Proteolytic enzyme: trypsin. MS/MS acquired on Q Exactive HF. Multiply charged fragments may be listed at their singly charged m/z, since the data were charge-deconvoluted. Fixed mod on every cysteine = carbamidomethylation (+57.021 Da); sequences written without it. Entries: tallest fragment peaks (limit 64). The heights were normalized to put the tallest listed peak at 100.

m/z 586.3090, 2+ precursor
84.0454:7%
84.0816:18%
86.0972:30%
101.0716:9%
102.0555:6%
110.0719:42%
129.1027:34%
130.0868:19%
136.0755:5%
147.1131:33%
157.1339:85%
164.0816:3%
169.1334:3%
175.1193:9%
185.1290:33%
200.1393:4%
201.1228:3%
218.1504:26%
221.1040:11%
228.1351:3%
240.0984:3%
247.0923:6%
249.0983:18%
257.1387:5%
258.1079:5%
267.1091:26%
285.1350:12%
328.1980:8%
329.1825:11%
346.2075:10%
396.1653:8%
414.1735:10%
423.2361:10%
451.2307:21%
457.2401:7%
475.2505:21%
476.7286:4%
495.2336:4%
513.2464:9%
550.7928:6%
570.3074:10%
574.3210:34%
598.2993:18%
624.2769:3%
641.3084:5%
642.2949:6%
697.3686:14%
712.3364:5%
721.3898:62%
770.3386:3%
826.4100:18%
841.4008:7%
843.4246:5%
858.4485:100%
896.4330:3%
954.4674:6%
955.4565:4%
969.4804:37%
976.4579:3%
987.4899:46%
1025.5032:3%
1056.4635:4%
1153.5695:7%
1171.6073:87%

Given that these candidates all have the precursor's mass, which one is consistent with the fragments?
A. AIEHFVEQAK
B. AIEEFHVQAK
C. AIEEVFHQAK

A; AIEHFVEQAK. Counting the matched b and y ions gives 16 for A, 11 for B and 11 for C.

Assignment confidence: 99%
Annotated peaks: 84.0454 imm E-H2O, 84.0816 imm K-NH3, 86.0972 imm L/I, 101.0716 imm Q, 102.0555 imm E, 110.0719 imm H, 129.1027 y1-H2O, 130.0868 y1-NH3, 147.1131 y1, 157.1339 a2, 185.1290 b2, 200.1393 y2-H2O, 201.1228 y2-NH3, 218.1504 y2, 240.0984 int. EQ-H2O, 249.0983 int. EH-H2O, 257.1387 int. HF-CO, 258.1079 int. EQ, 267.1091 int. EH, 285.1350 int. HF, 328.1980 y3-H2O, 329.1825 y3-NH3, 346.2075 y3, 423.2361 a4, 451.2307 b4, 457.2401 y4-H2O, 475.2505 y4, 513.2464 int. EHFV, 550.7928 y9++, 570.3074 a5, 574.3210 y5, 598.2993 b5, 697.3686 b6, 721.3898 y6, 826.4100 b7, 858.4485 y7, 954.4674 b8, 969.4804 y8-H2O, 987.4899 y8, 1025.5032 b9, 1171.6073 prec